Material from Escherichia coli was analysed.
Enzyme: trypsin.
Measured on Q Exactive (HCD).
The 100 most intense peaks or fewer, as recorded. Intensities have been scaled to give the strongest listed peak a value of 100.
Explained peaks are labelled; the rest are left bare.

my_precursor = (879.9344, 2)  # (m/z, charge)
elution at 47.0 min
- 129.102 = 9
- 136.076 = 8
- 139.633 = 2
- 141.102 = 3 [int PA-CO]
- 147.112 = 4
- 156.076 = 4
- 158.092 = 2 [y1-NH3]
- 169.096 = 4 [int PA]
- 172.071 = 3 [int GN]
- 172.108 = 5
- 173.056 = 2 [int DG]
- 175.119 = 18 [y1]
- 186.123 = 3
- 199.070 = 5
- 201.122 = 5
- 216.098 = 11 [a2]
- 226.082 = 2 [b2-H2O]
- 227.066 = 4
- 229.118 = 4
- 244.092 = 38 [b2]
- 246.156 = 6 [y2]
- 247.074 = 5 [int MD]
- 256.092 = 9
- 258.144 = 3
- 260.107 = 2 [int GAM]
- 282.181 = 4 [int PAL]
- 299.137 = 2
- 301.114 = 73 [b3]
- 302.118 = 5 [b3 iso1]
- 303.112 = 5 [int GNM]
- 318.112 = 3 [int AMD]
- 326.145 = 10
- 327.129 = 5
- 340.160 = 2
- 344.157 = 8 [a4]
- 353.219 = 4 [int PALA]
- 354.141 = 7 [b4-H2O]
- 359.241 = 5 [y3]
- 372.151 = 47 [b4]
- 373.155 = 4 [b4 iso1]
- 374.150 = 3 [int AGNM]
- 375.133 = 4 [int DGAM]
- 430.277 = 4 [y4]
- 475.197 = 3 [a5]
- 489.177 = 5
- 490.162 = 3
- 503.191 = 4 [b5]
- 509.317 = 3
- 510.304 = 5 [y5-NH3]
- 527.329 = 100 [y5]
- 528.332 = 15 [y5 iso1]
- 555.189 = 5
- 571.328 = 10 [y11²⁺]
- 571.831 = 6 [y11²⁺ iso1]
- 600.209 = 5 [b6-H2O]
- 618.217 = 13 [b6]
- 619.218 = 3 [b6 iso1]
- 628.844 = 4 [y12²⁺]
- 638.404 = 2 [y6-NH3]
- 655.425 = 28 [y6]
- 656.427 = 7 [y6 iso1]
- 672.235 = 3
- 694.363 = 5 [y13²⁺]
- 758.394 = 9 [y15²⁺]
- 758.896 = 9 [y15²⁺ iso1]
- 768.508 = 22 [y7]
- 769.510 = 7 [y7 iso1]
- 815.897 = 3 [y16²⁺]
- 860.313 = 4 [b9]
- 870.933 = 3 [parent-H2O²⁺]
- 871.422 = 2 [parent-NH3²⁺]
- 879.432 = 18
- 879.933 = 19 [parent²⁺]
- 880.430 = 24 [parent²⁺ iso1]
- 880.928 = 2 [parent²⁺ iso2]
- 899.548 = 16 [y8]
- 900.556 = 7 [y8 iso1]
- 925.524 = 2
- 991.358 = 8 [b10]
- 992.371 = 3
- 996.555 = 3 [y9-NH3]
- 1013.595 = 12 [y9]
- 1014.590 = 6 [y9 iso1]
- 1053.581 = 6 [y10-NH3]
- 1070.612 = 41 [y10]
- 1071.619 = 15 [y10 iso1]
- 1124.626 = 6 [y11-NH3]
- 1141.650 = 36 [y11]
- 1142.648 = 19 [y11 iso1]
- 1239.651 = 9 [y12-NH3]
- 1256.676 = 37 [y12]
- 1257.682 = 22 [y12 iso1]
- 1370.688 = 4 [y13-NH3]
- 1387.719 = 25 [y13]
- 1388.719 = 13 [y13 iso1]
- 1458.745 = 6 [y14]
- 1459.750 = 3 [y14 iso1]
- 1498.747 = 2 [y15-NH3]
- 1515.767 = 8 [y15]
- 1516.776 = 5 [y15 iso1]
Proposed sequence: (+57.02)-ADGAMDAGNMLKPALAR (good)
Modifications: carbamidomethylation on the N-terminus
Calculated mass: 1757.8553 Da
Intensity explained: 88%
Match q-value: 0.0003
Protein: Chaperone protein ClpB (clpB, P63285)
Taxon: Escherichia coli
Measured neutral mass: 1757.854 Da